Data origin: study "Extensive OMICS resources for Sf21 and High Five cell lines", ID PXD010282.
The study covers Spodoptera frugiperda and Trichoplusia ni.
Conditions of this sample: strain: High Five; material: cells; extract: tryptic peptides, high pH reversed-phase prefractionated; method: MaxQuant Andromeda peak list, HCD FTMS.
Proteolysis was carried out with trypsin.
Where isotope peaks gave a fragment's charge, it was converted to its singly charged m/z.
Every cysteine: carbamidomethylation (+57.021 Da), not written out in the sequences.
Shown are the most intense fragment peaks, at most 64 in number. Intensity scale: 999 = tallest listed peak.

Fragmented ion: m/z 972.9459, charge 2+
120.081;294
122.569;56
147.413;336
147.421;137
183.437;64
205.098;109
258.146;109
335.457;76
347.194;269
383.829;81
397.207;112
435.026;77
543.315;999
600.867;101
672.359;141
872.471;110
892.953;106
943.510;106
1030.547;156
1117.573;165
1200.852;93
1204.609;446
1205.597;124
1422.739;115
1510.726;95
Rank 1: SGFGSSSMSSSASIEPVAEK
Estimated confidence: highly likely, 90%
Runners-up: none close
PTMs: none | Formula: C80H129N21O33S | Mass error: -0.5 ppm | Backbone bonds with an ion: 8 of 19 | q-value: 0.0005 | Taxon: Trichoplusia ni | Peptide ends: one end was not made by the enzyme
What each peak is: 543.315: y5, 1204.609: y12, 120.081: Imm-F, 347.194: y3, 1117.573: y11, 1030.547: y10, 672.359: y6, 397.207: internal-EPVA, 872.471: y8, 205.098: internal-GF, 258.146: y2-H2O, 943.510: y9